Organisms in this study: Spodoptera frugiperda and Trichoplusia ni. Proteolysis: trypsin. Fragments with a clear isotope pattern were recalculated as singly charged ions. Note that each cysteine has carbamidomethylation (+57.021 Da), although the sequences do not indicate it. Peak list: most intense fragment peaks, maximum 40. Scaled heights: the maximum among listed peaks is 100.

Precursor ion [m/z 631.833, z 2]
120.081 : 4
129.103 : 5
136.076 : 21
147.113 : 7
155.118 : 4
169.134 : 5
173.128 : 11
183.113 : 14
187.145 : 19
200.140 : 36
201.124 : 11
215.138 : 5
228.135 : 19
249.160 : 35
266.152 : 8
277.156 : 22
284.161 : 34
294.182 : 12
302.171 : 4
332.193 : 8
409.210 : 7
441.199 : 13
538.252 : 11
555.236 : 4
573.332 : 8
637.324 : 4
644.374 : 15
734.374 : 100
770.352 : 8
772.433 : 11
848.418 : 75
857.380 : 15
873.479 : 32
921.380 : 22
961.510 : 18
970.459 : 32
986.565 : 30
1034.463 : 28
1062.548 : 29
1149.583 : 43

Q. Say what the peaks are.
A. 147.11 y1 | 294.18 y2 | 409.21 y3 | 538.25 y4 | 637.32 y5 | 734.37 y6 | 848.42 y7 | 961.51 y8 | 1062.55 y9 | 1149.58 y10 | 201.12 b2 | 302.17 b3 | 129.10 y1-18 | 277.16 y2-17 | 183.11 b2-18 | 284.16 b3-18 | 173.13 a2 | 187.15 int(TI-28) | 200.14 int(IN-28) | 215.14 int(TI) | 228.14 int(IN) | 441.20 int(PVED) | 120.08 Imm-F

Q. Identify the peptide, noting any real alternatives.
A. ISTINPVEDFK
Certainty: near certain, 99%